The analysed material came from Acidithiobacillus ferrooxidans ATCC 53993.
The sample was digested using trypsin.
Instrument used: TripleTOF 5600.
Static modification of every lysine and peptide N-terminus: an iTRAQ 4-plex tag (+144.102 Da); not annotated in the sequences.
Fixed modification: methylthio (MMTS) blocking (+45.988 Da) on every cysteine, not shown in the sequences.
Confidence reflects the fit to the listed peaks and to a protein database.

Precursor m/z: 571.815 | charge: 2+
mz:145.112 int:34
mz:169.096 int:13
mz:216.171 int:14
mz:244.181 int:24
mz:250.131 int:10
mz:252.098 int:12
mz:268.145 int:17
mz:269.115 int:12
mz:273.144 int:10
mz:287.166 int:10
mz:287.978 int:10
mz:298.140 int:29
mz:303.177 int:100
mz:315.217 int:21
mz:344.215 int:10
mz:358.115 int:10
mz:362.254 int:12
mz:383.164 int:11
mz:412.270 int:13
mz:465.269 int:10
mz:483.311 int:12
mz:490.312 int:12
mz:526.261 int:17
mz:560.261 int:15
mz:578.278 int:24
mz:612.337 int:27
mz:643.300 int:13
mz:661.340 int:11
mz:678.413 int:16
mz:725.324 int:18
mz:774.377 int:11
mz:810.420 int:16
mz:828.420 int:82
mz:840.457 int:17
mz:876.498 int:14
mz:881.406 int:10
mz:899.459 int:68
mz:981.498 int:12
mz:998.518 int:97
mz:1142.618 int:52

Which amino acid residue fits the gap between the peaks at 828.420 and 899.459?
The match is alanine (A): gap 71.039, residue mass 71.037.

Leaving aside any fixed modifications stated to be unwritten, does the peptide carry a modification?
None to report.

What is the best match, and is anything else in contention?
VAPAELDQR - very strong

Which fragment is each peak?
303.177 -> y2+ | 828.420 -> y7+ | 899.459 -> y8+ | 244.181 -> b1+ | 315.217 -> b2+ | 412.270 -> b3+ | 483.311 -> b4+ | 612.337 -> b5+ | 840.457 -> b7+ | 643.300 -> y5-NH3+ | 810.420 -> y7-H2O+ | 169.096 -> internal AP | 298.140 -> internal PAE

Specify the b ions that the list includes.
b1, b2, b3, b4, b5 and b7.

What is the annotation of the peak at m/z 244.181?
The signal at m/z 244.181 corresponds to b1+, namely the first residue (V), charge 1+.

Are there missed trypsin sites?
There are none.

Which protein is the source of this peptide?
Alanine--tRNA ligase (alaS, A0A2W1KHL8), residues 724 to 732.